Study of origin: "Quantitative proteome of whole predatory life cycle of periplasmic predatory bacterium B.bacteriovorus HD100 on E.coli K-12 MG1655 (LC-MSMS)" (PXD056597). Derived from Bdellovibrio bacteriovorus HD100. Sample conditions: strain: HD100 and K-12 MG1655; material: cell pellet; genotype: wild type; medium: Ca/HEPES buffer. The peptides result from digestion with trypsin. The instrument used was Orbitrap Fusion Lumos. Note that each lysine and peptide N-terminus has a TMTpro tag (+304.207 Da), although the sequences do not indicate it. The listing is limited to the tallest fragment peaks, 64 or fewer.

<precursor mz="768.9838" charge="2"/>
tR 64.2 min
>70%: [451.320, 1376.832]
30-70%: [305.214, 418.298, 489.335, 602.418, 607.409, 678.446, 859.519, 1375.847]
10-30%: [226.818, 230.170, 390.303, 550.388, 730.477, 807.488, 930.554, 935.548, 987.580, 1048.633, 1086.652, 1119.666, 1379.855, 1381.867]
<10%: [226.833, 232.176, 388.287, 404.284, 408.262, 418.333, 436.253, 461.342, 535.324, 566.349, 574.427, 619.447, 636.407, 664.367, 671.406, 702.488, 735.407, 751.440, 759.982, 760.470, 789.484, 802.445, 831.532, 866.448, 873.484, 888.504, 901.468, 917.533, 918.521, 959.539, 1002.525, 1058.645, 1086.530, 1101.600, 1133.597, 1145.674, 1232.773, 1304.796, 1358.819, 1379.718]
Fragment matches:
intact tag: 305.21
a1: 390.30
b1: 418.30
y1: 451.32
a2: 461.34
b2: 489.34
y2: 550.39
a3: 574.43
b3: 602.42
y3: 607.41
y4: 678.45
b4: 730.48
parent-H2O(2+): 759.98
parent-NH3(2+): 760.47
y5-H2O: 789.48
y5: 807.49
b5: 859.52
y6-H2O: 917.53
y6-NH3: 918.52
b6: 930.55
y6: 935.55
b7: 987.58
y7: 1048.63
a8: 1058.65
b8: 1086.65
y8: 1119.67
Potential peptides:
1. LALQEAGVK: firm, 99%
Modifications: only the fixed ones
Matched intensity: 62%
Bond coverage: 8 of 8
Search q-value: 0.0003
Neutral mass: 1535.953 Da
Stretches of unproven order: none
Looks chimeric with: MVEAMGYK/2 at m/z 768.92, with b2 535.32, b3 664.37, y3 671.41, b4 735.41, y4 802.45, b5 866.45, y5 873.48, y6 1002.53, b7 1086.53, y7 1101.60